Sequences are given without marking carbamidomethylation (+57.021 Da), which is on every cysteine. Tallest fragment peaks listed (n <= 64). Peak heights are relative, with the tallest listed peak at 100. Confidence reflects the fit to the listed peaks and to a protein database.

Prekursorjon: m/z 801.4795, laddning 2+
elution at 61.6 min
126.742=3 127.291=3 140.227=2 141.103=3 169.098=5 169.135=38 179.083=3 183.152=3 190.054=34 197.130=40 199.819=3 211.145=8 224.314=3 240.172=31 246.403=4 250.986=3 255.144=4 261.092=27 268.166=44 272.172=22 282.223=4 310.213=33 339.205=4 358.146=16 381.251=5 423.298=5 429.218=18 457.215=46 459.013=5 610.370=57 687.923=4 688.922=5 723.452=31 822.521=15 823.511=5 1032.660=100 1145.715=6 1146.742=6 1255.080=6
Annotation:
| m/z | ion |
|---|---|
| 272.172 | y2+ |
| 610.370 | y5+ |
| 723.452 | y6+ |
| 822.521 | y7+ |
| 1032.660 | y9+ |
| 190.054 | b1+ |
| 261.092 | b2+ |
| 358.146 | b3+ |
| 457.215 | b4+ |
| 255.144 | y2-NH3+ |
| 429.218 | a4+ |
| 141.103 | internal-AP-CO |
| 169.098 | internal-AP |
| 169.135 | internal-PV-CO |
| 183.152 | internal-LP-CO |
| 197.130 | internal-PV |
| 211.145 | internal-LP |
| 268.166 | internal-APV |
| 310.213 | internal-PVL |
| 339.205 | internal-PLQ |
| 381.251 | internal-APVL |
| 423.298 | internal-VLPL |
Call: [Acetyl]-M[Oxidation]APVLPLVLPLQPR, 0.99
Chemical formula: C75H128N18O18S | Monoisotopic mass: 1600.9375 Da | Error: +4.4 ppm | Cleavages seen: 9 of 13 | Protein match: Rod outer segment membrane protein 1 (ROM1, Q03395) | Protein positions: 1-14 | Organism: Homo sapiens

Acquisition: The sample was taken from Homo sapiens. Peptides were produced with trypsin as the protease. The fragments were produced by HCD.